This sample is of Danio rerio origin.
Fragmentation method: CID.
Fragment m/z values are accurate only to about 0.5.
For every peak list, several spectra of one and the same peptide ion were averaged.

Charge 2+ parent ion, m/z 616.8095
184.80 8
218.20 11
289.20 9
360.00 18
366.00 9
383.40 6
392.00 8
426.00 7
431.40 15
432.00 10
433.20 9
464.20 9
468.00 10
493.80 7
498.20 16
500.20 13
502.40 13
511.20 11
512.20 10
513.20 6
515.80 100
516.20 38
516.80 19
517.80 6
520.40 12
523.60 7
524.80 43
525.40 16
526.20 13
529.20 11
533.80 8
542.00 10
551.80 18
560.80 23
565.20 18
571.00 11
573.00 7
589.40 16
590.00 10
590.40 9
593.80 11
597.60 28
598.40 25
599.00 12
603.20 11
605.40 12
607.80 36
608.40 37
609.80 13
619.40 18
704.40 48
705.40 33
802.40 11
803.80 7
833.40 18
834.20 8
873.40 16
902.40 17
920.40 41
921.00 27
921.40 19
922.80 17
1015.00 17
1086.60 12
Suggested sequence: LAQSEDSAAAAAK, firm, 99%
PTMs: none
Elemental formula: C50H85N15O21
Calculated monoisotopic mass: 1231.6044 Da
Share of listed intensity explained: 39%
Explained peaks: y11-H2O++ 515.80, y8+ 704.40, y11++ 524.80, y10+ 920.40, precursor-H2O++ 607.80, y9+ 833.40, y10-H2O+ 902.40, b9+ 873.40, y7+ 589.40, y5+ 431.40, y6+ 502.40, b12+ 1086.60, b5-H2O+ 511.20, b8+ 802.40, b5+ 529.20, y2+ 218.20, y3+ 289.20